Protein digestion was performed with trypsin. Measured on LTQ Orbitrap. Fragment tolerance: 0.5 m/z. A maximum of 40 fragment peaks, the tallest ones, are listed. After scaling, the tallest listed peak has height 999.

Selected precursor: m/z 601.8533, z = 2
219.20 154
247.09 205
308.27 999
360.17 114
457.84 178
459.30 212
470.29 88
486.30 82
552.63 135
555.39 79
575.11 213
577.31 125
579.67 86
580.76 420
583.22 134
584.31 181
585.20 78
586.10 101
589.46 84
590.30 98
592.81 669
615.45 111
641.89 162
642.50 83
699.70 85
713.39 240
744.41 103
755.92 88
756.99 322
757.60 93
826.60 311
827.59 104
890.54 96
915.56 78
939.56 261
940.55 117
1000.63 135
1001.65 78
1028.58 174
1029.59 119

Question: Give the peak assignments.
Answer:
219.20	a2
247.09	b2
308.27	y5^2
360.17	b3
459.30	y4
592.81	p-H2O^2
615.45	y5
713.39	y6-NH3
744.41	b6
915.56	b8
939.56	y8-NH3
940.55	y8-NH3+i
1000.63	a9
1028.58	b9
1029.59	b9+i

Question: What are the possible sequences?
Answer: VFLLDRGNIR 0.99

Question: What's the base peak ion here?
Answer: At m/z 308.27 the ion is y5^2, which denotes the last 5 residues (RGNIR), charge 2+.

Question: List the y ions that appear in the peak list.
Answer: y4 and y5.